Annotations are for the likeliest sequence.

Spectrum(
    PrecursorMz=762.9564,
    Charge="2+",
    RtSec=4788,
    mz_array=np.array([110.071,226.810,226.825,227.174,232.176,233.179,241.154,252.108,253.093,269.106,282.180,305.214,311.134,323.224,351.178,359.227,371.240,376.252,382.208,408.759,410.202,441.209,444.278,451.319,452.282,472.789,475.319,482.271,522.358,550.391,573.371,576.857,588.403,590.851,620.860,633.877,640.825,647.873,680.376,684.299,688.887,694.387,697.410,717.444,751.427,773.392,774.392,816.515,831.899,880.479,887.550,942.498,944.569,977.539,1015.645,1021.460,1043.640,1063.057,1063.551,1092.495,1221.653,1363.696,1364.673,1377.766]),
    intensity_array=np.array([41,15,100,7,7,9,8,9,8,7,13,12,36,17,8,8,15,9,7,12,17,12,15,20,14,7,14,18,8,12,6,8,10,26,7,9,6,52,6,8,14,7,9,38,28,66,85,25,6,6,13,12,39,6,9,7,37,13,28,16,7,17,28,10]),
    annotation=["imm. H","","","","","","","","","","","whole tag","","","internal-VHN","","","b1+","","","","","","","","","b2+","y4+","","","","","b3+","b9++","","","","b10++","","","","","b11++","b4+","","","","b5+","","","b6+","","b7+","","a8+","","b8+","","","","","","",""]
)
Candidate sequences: {"[TMTpro]-AVLEVAGVHNVL": "99%"}
Molecular formula: C63[13C]7H118N16[15N]2O19 | Theoretical neutral mass: 1523.8996 Da | Explained intensity: 31% | Bond coverage: 11 of 11 | Cleavage: one end was not made by the enzyme

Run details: Enzyme: trypsin. The instrument was Orbitrap Fusion Lumos.